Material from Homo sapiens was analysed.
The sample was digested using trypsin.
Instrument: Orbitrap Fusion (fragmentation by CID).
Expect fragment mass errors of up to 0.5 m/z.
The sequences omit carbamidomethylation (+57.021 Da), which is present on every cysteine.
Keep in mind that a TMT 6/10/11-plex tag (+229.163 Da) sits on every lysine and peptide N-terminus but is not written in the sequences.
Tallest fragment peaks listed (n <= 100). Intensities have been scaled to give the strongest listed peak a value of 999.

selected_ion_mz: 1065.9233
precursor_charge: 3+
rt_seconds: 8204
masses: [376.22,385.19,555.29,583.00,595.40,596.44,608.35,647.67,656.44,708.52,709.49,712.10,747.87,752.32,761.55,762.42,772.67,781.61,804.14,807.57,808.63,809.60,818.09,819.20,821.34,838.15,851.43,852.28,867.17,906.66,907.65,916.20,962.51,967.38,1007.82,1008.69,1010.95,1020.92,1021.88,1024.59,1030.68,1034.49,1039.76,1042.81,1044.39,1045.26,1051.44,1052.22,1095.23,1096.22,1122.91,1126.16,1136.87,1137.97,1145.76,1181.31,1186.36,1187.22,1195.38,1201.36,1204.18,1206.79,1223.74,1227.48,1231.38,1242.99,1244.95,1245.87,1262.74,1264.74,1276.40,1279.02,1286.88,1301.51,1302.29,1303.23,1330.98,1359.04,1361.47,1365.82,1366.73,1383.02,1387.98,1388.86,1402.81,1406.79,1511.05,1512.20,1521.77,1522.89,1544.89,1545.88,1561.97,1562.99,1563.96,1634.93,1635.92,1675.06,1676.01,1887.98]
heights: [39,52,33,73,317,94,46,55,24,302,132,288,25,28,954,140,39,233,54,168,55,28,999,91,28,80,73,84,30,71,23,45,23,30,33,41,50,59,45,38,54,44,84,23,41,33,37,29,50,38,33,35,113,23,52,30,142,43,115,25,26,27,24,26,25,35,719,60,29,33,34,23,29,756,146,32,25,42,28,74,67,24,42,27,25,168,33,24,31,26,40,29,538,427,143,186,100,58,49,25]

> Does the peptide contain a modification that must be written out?
No modifications to list.

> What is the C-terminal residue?
That is arginine (R).

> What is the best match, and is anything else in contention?
QHLGQQGADEEVIPVTQETVVLPLPIR, near certain

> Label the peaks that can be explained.
| m/z | ion |
|---|---|
| 385.19 | y3 |
| 595.40 | y5 |
| 708.52 | y6 |
| 807.57 | y7 |
| 906.66 | y8 |
| 1264.74 | y11 |
| 1365.82 | y12 |
| 1561.97 | y14 |
| 781.61 | y14²⁺ |
| 1675.06 | y15 |
| 838.15 | y15²⁺ |
| 608.35 | b3 |
| 712.10 | b11²⁺ |
| 1521.77 | b12 |
| 761.55 | b12²⁺ |
| 1634.93 | b13 |
| 818.09 | b13²⁺ |
| 916.20 | b15²⁺ |
| 1030.68 | b17²⁺ |
| 1095.23 | b18²⁺ |
| 1145.76 | b19²⁺ |
| 1195.38 | b20²⁺ |
| 1244.95 | b21²⁺ |
| 1301.51 | b22²⁺ |
| 1544.89 | y14-NH3 |
| 1186.36 | b20-H2O²⁺ |
| 1136.87 | y10 or b19-H2O²⁺ |
| 596.44 | y5+i |
| 709.49 | y6+i |
| 808.63 | y7+i |
| 907.65 | y8+i |
| 1366.73 | y12+i |
| 1522.89 | b12+i |
| 1545.88 | y14-NH3+i |
| 1562.99 | y14+i |
| 1635.92 | b13+i |
| 1676.01 | y15+i |